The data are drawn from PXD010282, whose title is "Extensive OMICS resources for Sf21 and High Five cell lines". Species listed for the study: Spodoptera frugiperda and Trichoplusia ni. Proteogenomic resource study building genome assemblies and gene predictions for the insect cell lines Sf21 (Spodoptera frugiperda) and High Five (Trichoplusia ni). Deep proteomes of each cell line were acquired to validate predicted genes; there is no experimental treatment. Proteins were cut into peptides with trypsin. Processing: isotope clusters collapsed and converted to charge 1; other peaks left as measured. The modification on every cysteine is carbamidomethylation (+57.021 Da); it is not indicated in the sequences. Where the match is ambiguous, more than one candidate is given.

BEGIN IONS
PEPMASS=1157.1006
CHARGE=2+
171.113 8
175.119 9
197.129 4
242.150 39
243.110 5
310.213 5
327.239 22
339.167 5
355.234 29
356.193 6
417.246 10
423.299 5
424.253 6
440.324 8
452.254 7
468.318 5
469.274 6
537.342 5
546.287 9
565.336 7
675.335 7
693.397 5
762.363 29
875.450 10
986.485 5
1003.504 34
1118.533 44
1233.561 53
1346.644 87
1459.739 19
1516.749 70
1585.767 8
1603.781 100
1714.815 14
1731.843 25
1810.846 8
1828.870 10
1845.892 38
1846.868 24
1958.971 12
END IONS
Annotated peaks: 171.113 -> b2, 175.119 -> y1, 242.150 -> b3, 243.110 -> int NQ, 327.239 -> a4, 355.234 -> b4, 356.193 -> int LNQ, 417.246 -> y3, 440.324 -> a5, 468.318 -> b5, 469.274 -> int LLNQ, 546.287 -> y4, 565.336 -> b6-NH3, 675.335 -> y5, 693.397 -> b7-NH3, 762.363 -> y6, 875.450 -> y7, 986.485 -> y8-NH3, 1003.504 -> y8, 1118.533 -> y9, 1233.561 -> y10, 1346.644 -> y11, 1459.739 -> y12, 1516.749 -> y13, 1585.767 -> y14-H2O, 1603.781 -> y14, 1714.815 -> y15-NH3, 1731.843 -> y15, 1828.870 -> y16-NH3, 1845.892 -> y16, 1958.971 -> y17
Putative peptide: LGALLNQSGILDDQISEELER
Confidence: 0.99
Modifications: none
Formula: C98H165N27O37
Theoretical neutral mass: 2312.1860 Da
Matched intensity: 91%
Backbone bonds with an ion: 18 of 20
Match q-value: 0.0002
Protein: Nesprin-1-like isoform X1 (LOC113497210, A0A7E5VVT2)
Protein positions: 14684-14704